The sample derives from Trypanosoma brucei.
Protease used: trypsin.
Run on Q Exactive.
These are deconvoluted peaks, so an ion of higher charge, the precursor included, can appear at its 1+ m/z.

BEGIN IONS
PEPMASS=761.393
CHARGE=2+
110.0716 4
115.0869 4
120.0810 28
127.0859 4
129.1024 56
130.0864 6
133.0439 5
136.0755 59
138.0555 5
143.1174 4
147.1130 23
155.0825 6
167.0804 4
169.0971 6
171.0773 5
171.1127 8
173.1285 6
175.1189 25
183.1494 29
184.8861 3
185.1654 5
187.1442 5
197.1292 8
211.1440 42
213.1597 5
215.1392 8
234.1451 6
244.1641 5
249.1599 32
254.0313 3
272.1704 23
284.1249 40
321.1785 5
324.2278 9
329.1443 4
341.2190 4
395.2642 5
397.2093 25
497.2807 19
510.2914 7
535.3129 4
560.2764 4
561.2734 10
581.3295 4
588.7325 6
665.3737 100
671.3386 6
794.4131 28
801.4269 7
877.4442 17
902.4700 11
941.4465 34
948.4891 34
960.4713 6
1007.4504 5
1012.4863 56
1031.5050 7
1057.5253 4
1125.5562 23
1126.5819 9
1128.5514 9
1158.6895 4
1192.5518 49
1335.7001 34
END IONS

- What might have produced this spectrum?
  DAPLLAM(ox)EPAPQPR (0.99)

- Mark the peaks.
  {"AP internal": 169.0971, "y1": 175.1189, "PL-28 internal": 183.1494, "PL internal": 211.1440, "y2": 272.1704, "b3": 284.1249, "PLL internal": 324.2278, "APLL internal": 395.2642, "b4": 397.2093, "y4": 497.2807, "b5": 510.2914, "b6": 581.3295, "y6": 665.3737, "PLLAM(ox)E internal": 671.3386, "y7": 794.4131, "y8": 941.4465, "y9-64": 948.4891, "y9": 1012.4863, "y10": 1125.5562, "y12": 1335.7001}

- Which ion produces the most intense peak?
  Identity of m/z 665.3737: y6 - the last 6 residues (PAPQPR), charge 1+.

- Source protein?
  Retrotransposon hot spot (RHS) protein, putative (3B10.235, Q584M5), residues 823 to 836; number of other genes with the same peptide: 1.

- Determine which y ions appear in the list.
  y1, y2, y4, y6, y7, y8, y9, y10 and y12.

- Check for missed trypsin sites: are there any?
  No, none.